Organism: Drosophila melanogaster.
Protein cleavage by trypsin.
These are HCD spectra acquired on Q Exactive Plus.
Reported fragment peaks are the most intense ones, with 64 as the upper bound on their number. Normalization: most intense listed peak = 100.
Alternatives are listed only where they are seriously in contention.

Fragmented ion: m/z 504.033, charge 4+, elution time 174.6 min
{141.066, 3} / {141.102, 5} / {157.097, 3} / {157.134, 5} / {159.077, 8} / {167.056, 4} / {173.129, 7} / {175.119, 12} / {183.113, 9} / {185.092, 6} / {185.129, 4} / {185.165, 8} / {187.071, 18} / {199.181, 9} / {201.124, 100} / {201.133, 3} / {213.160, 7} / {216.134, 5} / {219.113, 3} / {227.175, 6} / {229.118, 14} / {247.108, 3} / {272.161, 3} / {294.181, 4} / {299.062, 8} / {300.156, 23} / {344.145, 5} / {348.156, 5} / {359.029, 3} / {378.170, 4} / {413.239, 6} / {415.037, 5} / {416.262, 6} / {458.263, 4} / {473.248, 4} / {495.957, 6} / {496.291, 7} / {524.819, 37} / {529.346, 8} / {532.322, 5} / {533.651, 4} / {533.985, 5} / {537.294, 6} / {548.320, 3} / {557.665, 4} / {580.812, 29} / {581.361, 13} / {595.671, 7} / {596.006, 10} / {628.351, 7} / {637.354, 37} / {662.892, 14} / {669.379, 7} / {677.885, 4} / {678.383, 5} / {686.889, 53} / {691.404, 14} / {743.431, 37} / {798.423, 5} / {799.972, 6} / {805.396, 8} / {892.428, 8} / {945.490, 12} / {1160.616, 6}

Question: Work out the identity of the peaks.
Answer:
- int. AL-CO, 157.134
- int. DA-CO, 159.077
- y(1), 175.119
- int. AL, 185.129
- int. IV-CO, 185.165
- int. DA, 187.071
- int. LI-CO, 199.181
- a(2), 201.124
- int. IV, 213.160
- int. SK, 216.134
- int. LI, 227.175
- b(2), 229.118
- int. LDA, 300.156
- b(3), 344.145
- int. LDAL, 413.239
- y(11)+++, 458.263
- y(7)++, 473.248
- y(12)+++, 495.957
- y(12)+++ 13C, 496.291
- y(4), 532.322
- y(13)+++, 533.651
- y(13)+++ 13C, 533.985
- y(8)++, 537.294
- y(9)++, 580.812
- y(15)+++, 595.671
- y(15)+++ 13C, 596.006
- y(10)-H2O++, 628.351
- y(10)++, 637.354
- y(5), 669.379
- y(11)-H2O++, 677.885
- y(11)-H2O++ 13C, 678.383
- y(11)++, 686.889
- y(12)++, 743.431
- y(6), 798.423
- y(13)++, 799.972
- y(7), 945.490
- y(9), 1160.616

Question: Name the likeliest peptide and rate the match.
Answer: DLDALIVISKFEHTQKR
Chance of being right: 99%

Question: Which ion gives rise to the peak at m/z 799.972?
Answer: m/z 799.972 is assigned as y(13)++, that is, the last 13 residues (LIVISKFEHTQKR), charge 2+.

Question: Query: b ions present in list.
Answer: b2 and b3.